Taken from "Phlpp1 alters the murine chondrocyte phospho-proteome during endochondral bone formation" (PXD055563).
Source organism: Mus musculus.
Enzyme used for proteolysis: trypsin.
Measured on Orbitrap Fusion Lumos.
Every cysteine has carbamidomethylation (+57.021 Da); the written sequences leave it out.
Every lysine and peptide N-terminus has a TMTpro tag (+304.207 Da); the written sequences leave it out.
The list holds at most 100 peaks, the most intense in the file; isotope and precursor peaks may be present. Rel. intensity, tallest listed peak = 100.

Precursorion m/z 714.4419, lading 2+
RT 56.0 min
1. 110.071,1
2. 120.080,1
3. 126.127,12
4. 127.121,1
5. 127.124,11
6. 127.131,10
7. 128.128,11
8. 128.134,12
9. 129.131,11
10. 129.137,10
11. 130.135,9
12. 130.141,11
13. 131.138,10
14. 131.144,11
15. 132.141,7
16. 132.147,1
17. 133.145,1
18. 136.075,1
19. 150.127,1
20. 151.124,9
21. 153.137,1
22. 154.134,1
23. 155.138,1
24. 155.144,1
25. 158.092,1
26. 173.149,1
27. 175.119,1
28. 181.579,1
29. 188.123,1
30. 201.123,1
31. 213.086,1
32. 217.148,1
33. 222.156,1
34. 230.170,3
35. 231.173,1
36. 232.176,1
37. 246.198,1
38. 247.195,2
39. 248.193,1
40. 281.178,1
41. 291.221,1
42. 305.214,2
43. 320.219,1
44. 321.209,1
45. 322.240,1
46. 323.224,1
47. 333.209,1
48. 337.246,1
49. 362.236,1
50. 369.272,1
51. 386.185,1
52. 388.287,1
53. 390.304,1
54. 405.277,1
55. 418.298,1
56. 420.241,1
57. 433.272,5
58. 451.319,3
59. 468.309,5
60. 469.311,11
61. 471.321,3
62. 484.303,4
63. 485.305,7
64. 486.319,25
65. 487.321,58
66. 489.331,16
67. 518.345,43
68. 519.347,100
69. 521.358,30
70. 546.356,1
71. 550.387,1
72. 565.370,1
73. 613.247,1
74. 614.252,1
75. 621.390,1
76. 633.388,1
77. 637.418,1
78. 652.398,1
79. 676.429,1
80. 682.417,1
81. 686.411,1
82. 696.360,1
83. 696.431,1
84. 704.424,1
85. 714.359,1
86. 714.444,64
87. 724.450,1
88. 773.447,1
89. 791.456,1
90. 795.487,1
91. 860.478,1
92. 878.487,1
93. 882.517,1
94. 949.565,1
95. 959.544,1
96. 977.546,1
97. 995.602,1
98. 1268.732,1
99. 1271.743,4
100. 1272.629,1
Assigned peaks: 126.127 is reporter ion | 127.121 is reporter ion | 127.124 is reporter ion | 127.131 is reporter ion | 128.128 is reporter ion | 128.134 is reporter ion | 129.131 is reporter ion | 129.137 is reporter ion | 130.135 is reporter ion | 130.141 is reporter ion | 131.138 is reporter ion | 131.144 is reporter ion | 132.141 is reporter ion | 132.147 is reporter ion | 133.145 is reporter ion | 305.214 is whole tag | 405.277 is a1 | 433.272 is b1 | 451.319 is y1 | 546.356 is b2 | 621.390 is y3-H2O | 633.388 is b3 | 714.444 is precursor++
Sequences that fit:
#1 QLSRSTK	60%
#2 QISASSVK	10%
The evidence is split between these peptides.
Measured neutral mass: 1426.869 Da